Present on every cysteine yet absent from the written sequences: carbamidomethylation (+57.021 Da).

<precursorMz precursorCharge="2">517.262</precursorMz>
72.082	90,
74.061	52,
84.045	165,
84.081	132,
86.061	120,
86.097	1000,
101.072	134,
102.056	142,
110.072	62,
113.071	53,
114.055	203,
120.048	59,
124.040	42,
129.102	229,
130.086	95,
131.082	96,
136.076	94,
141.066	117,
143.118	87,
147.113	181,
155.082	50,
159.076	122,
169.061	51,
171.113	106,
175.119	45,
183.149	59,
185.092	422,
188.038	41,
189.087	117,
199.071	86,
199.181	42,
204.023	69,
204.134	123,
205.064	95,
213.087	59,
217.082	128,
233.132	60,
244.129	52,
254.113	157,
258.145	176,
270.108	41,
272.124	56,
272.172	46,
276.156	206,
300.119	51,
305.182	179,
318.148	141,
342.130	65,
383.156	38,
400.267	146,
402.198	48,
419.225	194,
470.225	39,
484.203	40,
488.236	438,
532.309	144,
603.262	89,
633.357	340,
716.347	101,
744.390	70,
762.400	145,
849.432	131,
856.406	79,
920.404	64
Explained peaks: [(147.113, "y1"), (204.134, "y2"), (305.182, "y3"), (419.225, "y4"), (532.309, "y5"), (633.357, "y6"), (762.400, "y7"), (849.432, "y8"), (114.055, "b1"), (185.092, "b2"), (272.124, "b3"), (129.102, "y1-H2O"), (130.086, "y1-NH3"), (402.198, "y4-NH3"), (258.145, "y5-NH3^2+"), (744.390, "y7-H2O"), (254.113, "b3-H2O"), (383.156, "b4-H2O"), (484.203, "b5-H2O"), (86.061, "a1"), (244.129, "a3"), (131.082, "internal-AS-CO"), (141.066, "internal-AS-H2O"), (159.076, "internal-AS"), (189.087, "internal-SE-CO"), (199.071, "internal-SE-H2O"), (217.082, "internal-SE"), (74.061, "immonium T"), (84.045, "immonium E-H2O"), (84.081, "immonium K-NH3"), (86.097, "immonium L/I"), (102.056, "immonium E")]
Top hit: (+42.01)-AASETLNTGK 99%
Modified residues: acetylation on the N-terminus
Monoisotopic mass: 1032.5088 Da
Intensity explained: 65%
Bond coverage: 9 of 9
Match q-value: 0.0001
Order not fixed by the main ion series: none

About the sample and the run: The proteins had been digested by trypsin. The instrument was Q Exactive.